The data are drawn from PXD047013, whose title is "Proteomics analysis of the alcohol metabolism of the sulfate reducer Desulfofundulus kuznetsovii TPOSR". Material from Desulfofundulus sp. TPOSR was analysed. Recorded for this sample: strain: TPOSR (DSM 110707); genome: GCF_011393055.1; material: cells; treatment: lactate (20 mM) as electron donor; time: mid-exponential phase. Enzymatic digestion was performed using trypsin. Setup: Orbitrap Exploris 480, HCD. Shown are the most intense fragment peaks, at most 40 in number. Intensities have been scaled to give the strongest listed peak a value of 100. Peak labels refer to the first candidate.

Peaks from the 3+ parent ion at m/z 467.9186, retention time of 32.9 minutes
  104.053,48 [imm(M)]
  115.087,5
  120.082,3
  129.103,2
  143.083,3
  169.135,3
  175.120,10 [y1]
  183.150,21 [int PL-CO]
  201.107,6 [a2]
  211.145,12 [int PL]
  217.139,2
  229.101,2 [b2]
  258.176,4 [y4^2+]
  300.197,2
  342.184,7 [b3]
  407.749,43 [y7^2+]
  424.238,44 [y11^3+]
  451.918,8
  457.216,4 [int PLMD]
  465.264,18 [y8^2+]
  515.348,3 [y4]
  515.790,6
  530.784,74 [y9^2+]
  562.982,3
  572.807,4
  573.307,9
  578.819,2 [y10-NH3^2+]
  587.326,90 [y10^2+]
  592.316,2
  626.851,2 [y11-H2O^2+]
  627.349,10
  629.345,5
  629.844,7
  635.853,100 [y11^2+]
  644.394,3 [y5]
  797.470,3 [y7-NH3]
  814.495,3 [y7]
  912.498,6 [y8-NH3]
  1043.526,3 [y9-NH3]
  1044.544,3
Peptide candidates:
  MPLMDGLEALRR [very strong]
Mods: none
Chemical formula: C59H104N18O17S2
Theoretical neutral mass: 1400.7268 Da
Backbone bonds with an ion: 8 of 11
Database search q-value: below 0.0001
Precursor neutral mass: 1400.734 Da
Stretches of unproven order: G6-L7, A9-R11